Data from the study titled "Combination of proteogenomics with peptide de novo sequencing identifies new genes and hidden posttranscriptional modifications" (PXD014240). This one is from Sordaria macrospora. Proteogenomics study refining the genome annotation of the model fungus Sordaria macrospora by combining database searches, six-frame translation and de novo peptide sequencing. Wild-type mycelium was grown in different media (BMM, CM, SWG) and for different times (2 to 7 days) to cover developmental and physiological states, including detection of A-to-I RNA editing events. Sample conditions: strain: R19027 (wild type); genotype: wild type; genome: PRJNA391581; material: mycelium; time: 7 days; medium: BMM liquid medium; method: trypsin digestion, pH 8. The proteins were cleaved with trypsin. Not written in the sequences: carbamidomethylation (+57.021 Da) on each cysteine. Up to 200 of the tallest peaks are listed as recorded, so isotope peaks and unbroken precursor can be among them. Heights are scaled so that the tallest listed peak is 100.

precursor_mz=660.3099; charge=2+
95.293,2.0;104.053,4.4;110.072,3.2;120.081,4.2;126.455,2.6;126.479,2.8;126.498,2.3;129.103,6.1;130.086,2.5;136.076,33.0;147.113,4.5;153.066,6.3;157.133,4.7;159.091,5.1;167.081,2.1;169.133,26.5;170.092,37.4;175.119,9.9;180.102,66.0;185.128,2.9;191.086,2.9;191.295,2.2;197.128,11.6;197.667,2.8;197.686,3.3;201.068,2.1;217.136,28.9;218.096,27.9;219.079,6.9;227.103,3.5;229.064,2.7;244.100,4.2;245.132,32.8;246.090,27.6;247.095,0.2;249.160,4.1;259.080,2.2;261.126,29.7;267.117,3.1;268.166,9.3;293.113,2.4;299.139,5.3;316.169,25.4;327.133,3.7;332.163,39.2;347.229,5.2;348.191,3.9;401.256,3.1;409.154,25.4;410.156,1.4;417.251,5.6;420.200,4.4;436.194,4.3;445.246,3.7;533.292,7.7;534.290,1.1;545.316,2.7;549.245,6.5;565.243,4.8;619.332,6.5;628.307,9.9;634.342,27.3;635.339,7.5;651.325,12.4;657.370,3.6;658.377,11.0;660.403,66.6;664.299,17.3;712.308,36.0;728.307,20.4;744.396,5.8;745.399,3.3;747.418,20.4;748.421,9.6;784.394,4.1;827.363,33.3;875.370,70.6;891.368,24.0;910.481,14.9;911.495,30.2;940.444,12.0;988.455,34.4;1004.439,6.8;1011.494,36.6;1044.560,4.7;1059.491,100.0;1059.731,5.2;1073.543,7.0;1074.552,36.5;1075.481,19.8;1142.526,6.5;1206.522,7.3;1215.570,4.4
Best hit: IM[Oxidation]ALYYENMR
Conf.: 0.99
PTMs: oxidation on M2; Monoisotopic mass: 1318.6050 Da; Error: +0.2 ppm; Intensity explained: 33%; Protein match: Importin-95 (SMACR_05454, A0A8S8ZI08); Position in protein: 251-260; Taxon: Sordaria macrospora
Assigned peaks:
immonium M: 104.053
immonium Y: 136.076
y1: 175.119
b2-CH4SO: 197.128
b2: 261.126
b3-CH4SO: 268.166
b3: 332.163
int. ALY: 348.191
a4: 417.251
y3: 420.200
b4: 445.246
y4: 549.245
prec-CH4SO 2+: 628.307
y5: 712.308
y6: 875.370
y7: 988.455
y8: 1059.491
y9-CH4SO: 1142.526
y9: 1206.522
Probably mixed in: NMYYITGESIK [z=2] - y1 147.113, b2 246.090, y3 347.229, b3 409.154, y5 533.292, y6 634.342, y7 747.418, y8 910.481, y9 1073.543